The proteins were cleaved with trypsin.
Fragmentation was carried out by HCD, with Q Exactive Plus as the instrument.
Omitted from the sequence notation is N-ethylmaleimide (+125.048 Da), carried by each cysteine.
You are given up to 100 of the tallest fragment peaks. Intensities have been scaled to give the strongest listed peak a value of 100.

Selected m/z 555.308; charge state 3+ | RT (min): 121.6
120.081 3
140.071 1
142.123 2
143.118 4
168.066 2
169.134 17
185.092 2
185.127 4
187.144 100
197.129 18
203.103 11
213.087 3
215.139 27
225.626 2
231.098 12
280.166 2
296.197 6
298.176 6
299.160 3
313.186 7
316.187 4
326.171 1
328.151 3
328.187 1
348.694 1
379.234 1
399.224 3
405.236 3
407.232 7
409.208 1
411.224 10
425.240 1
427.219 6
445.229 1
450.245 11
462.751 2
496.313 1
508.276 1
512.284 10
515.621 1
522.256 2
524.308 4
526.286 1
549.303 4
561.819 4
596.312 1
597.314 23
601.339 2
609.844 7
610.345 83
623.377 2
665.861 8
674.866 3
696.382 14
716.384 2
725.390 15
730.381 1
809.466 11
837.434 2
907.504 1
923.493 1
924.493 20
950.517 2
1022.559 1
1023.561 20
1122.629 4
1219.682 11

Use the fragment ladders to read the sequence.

Precursor record: m/z 555.308 | charge 3+ | neutral mass 1662.902 Da.

y series read C-terminus first; origin at water plus a proton (19.018):
y1 185.127: +166.109 = R(+10.01)
y2 313.186: +128.059 = Q
y3 450.245: +137.059 = H
y4 597.314: +147.069 = F
y5 696.382: +99.068 = V
y6 809.466: +113.084 = L/I
y7 924.493: +115.027 = D
y8 1023.561: +99.068 = V
y9 1122.629: +99.068 = V
y10 1219.682: +97.053 = P
The gap from the last y ion to the whole peptide (MH+) is 444.23, which corresponds to a gap (residues unknown)

Here is the b series, read from the N-terminus and starting from a proton (1.007):
b2 215.139: +214.132 = a gap, perhaps L/I + T
b3 316.187: +101.048 = T
b4 445.229: +129.042 = E

Combined: <214.132>TEPVVDLVFHQR(+10). These steps give only the mass of each gap. Leu and Ile weigh the same, so both are written L.

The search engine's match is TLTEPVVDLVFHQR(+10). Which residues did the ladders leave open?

The gap of 214.132 is TL, calculated 214.132.
Whole peptide: calculated 1662.897 Da, measured 1662.902.

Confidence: firm
Explained peaks: 120.081 imm(F); 185.127 y_1; 187.144 a_2; 197.129 b_2-H2O; 203.103 int(TE-CO); 213.087 int(TE-H2O); 215.139 b_2; 225.626 y_3++; 231.098 int(TE); 296.197 int(PVV); 298.176 b_3-H2O; 299.160 y_4++; 313.186 y_2; 316.187 b_3; 326.171 int(EPV); 328.151 int(TEP); 328.187 int(VDL); 348.694 y_5++; 405.236 y_6++; 411.224 int(PVVD); 425.240 int(EPVV); 427.219 b_4-H2O; 445.229 b_4; 450.245 y_3; 462.751 y_7++; 512.284 y_8++; 524.308 int(PVVDL); 549.303 precursor-H2O+++; 561.819 y_9++; 597.314 y_4; 601.339 y_10-H2O++; 610.345 y_10++; 623.377 int(PVVDLV); 665.861 y_11-H2O++; 674.866 y_11++; 696.382 y_5; 716.384 y_12-H2O++; 725.390 y_12++; 809.466 y_6; 837.434 b_8-H2O; 924.493 y_7; 950.517 b_9-H2O; 1023.561 y_8; 1122.629 y_9; 1219.682 y_10